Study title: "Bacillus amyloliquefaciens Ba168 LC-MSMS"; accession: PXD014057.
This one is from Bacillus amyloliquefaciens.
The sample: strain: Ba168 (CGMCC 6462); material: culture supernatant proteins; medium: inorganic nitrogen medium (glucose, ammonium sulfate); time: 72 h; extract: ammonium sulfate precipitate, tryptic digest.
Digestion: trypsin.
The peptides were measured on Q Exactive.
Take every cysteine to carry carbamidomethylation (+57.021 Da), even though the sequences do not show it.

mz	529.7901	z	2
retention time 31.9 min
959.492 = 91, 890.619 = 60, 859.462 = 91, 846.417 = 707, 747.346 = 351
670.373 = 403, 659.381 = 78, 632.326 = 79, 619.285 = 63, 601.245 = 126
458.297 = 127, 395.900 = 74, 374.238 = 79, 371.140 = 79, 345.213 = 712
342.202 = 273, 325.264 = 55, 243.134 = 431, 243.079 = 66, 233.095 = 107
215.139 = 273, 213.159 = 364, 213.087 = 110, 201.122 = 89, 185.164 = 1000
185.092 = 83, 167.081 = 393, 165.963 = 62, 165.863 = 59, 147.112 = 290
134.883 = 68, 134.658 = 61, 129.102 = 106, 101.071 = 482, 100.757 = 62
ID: VLVDEEGAVK - 99%
Elemental formula: C46H79N11O17
Calculated monoisotopic mass: 1057.5655 Da
Precursor error: +0.1 ppm
Intensity explained: 41%
Bond coverage: 6 of 9
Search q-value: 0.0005
Precursor neutral mass: 1057.566 Da
Peak assignments: 185.16 = a_2, 846.42 = y_8, 213.16 = b_2, 747.35 = y_7, 147.11 = y_1, 129.10 = y_1-H2O, 959.49 = y_9, 632.33 = y_6, 374.24 = y_4